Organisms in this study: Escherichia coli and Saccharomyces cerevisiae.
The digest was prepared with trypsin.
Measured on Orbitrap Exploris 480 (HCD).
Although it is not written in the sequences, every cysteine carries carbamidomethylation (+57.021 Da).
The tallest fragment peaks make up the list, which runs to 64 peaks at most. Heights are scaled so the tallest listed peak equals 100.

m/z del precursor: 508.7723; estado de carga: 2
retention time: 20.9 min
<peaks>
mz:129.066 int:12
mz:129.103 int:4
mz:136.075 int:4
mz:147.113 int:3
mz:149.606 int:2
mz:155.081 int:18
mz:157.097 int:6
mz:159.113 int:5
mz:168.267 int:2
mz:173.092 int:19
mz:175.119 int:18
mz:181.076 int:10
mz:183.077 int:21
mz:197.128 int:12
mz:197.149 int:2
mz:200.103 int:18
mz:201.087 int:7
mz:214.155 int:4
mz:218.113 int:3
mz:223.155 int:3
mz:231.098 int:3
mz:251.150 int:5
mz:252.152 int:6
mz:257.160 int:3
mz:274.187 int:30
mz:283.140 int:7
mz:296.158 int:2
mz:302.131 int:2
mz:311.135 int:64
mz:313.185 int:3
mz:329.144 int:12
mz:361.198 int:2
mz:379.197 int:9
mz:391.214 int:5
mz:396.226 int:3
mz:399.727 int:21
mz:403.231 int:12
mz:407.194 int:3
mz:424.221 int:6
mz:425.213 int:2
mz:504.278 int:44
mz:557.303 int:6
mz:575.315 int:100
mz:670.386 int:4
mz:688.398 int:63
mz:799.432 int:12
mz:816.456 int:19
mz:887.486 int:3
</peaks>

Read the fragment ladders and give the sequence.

Precursor neutral mass is 1015.530 Da (m/z 508.7723, charge state 2+).

The y series is read from the C-terminus and starts from water plus a proton (19.018):
y1 175.119: +156.101 = R
y2 274.187: +99.068 = V
y3 403.231: +129.044 = E
y4 504.278: +101.047 = T
y5 575.315: +71.037 = A
y6 688.398: +113.083 = L/I
y7 816.456: +128.058 = Q
y8 887.486: +71.030 = A
What is left from the last y ion to MH+: 129.05 = E

b ions: N-terminus first, starting mass one proton (1.007):
b2 201.087: +200.080 = a mass that would fit A + E
b3 329.144: +128.057 = Q

Calculated mass 1015.530 Da; matched peptide EAQLATEVR. The ladders do not distinguish L from I.

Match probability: 99%
Marked peaks: y5 at 575.315 | b3-H2O at 311.135 | y6 at 688.398 | y4 at 504.278 | y2 at 274.187 | b2-H2O at 183.077 | y7-H2O++ at 399.727 | a2 at 173.092 | y7 at 816.456 | y1 at 175.119 | AQ internal at 200.103 | y7-NH3 at 799.432 | y3 at 403.231 | b3 at 329.144 | b2 at 201.087 | b4-H2O at 424.221 | y5-H2O at 557.303 | y6-H2O at 670.386 | y2-NH3 at 257.160 | AQL internal at 313.185 | y8 at 887.486 | TE internal at 231.098